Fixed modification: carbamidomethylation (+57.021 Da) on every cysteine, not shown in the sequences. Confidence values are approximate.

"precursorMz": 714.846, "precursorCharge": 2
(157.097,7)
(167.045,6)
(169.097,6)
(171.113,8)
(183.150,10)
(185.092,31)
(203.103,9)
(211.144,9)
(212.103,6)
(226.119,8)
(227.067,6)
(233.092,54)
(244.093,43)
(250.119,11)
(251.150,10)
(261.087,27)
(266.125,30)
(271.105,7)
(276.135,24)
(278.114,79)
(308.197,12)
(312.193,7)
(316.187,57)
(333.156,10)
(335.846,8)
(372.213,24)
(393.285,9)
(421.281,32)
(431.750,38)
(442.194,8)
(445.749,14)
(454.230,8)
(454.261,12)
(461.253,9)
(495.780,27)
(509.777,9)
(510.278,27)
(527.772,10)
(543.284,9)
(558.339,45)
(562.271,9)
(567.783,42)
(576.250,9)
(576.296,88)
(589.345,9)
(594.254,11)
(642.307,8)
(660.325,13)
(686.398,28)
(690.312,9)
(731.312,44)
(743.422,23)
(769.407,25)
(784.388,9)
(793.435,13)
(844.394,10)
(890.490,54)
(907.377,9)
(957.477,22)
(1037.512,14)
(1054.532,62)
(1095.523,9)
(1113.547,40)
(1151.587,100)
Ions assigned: [(594.25, "y5"), (731.31, "y6 +H"), (844.39, "y7 +I"), (957.48, "y8 +I"), (1054.53, "y9 +P"), (527.77, "y9^2"), (1151.59, "y10 +P"), (576.30, "y10^2"), (278.11, "b2 +YN"), (244.09, "y2-H2O"), (1037.51, "y9-NH3"), (567.78, "y10-NH3^2"), (261.09, "b2-NH3"), (250.12, "a2"), (183.15, "PI-CO internal"), (211.14, "PI internal"), (212.10, "NP internal"), (251.15, "IH internal"), (266.13, "HQ internal"), (276.14, "FQ internal"), (308.20, "PPI internal"), (333.16, "QGF internal"), (421.28, "PPII internal"), (558.34, "PPIIH internal"), (589.35, "PIIHQ internal"), (686.40, "PPIIHQ internal")]
Likeliest peptide: YNPPIIHQGFQD
Assignment confidence: high
Next best: -
Modifications: none; Theoretical neutral mass: 1427.6834 Da; Share of listed intensity explained: 55%; Bond coverage: 6 of 11; Measured neutral mass: 1427.677 Da

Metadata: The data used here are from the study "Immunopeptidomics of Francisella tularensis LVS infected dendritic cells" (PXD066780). The peptides under study were measured in the absence of a protease digestion step. Note that the instrument was Q Exactive.